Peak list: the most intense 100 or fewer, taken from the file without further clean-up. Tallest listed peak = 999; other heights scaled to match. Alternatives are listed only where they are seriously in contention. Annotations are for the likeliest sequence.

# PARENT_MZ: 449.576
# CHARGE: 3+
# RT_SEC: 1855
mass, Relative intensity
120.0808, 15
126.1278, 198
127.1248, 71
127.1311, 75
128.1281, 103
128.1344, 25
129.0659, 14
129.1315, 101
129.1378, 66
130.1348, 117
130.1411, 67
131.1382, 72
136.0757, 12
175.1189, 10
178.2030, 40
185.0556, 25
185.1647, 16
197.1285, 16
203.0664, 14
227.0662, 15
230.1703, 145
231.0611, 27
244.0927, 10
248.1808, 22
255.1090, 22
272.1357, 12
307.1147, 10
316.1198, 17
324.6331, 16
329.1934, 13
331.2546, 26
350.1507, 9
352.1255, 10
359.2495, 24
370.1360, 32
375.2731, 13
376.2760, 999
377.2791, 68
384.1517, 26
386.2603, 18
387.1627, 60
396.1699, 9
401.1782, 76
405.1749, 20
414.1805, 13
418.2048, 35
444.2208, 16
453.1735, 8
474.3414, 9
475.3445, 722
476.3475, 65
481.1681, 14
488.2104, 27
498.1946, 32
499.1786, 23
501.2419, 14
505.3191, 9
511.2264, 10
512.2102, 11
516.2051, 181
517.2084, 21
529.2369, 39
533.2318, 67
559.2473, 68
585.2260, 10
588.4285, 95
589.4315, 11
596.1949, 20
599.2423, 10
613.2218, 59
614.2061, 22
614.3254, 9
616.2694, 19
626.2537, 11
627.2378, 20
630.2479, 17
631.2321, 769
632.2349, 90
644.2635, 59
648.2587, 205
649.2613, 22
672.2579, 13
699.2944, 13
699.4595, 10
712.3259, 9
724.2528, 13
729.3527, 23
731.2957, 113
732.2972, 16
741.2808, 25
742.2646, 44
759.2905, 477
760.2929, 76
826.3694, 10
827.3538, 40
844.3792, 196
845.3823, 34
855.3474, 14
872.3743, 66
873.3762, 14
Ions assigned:
126.1278	reporter
127.1248	reporter
127.1311	reporter
128.1281	reporter
128.1344	reporter
129.1315	reporter
129.1378	reporter
130.1348	reporter
130.1411	reporter
131.1382	reporter
203.0664	a2
230.1703	tag ion
231.0611	b2
244.0927	internal-DQ
272.1357	internal-DR
307.1147	b5-18^2
316.1198	b5^2
359.2495	y1-17
370.1360	b3-17
376.2760	y1
377.2791	y1 13C
387.1627	b3
401.1782	internal-DRE
475.3445	y2
476.3475	y2 13C
488.2104	a4
498.1946	b4-18
499.1786	b4-17
516.2051	b4
517.2084	b4 13C
529.2369	internal-REDQ
588.4285	y3
589.4315	y3 13C
613.2218	b5-18
614.2061	b5-17
631.2321	b5
632.2349	b5 13C
699.4595	y4-17
731.2957	a6
732.2972	a6 13C
741.2808	b6-18
742.2646	b6-17
759.2905	b6
760.2929	b6 13C
844.3792	a7
845.3823	a7 13C
855.3474	b7-17
872.3743	b7
873.3762	b7 13C
Plausible peptides:
1) DDREDQLVK[TMT6plex] (0.99)
Chemical formula: C53[13C]4H96N15[15N]O21; Backbone bonds with an ion: 7 of 8; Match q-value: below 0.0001; Protein: CAP-Gly domain-containing linker protein 1 (Clip1, Q922J3); Residues: 866-874; Species: Mus musculus; Order taken from the database: none

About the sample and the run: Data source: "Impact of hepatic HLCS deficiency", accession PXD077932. Taxonomy: Mus musculus. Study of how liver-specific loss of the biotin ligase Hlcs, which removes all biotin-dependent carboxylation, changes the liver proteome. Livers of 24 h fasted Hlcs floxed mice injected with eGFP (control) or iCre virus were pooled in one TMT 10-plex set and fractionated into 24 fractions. Conditions of this sample: run type: fraction series; material: liver; genotype: Hlcs floxed; time: 24 h fasted; tmt mix: eGFP-injected control and iCre-injected Hlcs liver knockout; fraction: 17. Peptides were produced with trypsin as the protease. Instrument = Orbitrap Fusion Lumos; fragmentation = HCD.